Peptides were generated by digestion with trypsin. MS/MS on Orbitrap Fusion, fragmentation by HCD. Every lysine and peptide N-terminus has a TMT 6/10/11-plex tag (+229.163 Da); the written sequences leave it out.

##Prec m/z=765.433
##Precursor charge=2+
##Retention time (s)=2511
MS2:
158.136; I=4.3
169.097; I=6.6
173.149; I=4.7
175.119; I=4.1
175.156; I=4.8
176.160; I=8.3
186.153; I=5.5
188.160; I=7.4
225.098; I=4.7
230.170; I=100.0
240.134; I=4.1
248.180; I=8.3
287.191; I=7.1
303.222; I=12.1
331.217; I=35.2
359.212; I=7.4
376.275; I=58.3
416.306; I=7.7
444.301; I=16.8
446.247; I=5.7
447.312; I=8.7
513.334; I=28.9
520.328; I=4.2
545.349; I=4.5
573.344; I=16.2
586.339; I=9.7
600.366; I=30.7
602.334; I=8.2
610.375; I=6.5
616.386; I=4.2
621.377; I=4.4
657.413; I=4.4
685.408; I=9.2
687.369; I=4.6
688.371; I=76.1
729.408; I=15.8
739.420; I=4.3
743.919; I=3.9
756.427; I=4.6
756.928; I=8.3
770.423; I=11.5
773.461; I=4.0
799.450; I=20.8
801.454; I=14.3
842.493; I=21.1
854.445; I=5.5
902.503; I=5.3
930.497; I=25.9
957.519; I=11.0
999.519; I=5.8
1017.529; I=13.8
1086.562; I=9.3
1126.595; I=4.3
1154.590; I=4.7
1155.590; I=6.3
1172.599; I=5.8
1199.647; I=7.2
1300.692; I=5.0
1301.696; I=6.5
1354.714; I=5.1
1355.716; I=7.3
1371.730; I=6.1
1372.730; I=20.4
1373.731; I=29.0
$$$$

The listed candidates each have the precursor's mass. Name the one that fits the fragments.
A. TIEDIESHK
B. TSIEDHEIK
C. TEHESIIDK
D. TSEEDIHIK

A (TIEDIESHK). Matched b and y ion counts: 16 for A, 5 for B, 4 for C and 4 for D.

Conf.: confident
Identified fragments: 230.170 -> whole tag | 688.371 -> b4 | 376.275 -> y1 | 331.217 -> b1 | 600.366 -> y3 | 513.334 -> y2 | 930.497 -> b6 | 842.493 -> y5 | 444.301 -> b2 | 573.344 -> b3 | 729.408 -> y4 | 801.454 -> b5 | 1017.529 -> b7 | 303.222 -> a1 | 957.519 -> y6 | 1086.562 -> y7 | 756.928 -> parent-18^2 13C | 416.306 -> a2 | 1199.647 -> y8 | 1155.590 -> b8 13C | 999.519 -> b7-18 | 902.503 -> a6 | 225.098 -> int(SH) | 1154.590 -> b8 | 756.427 -> parent-18^2 | 545.349 -> a3 | 1126.595 -> a8 | 773.461 -> a5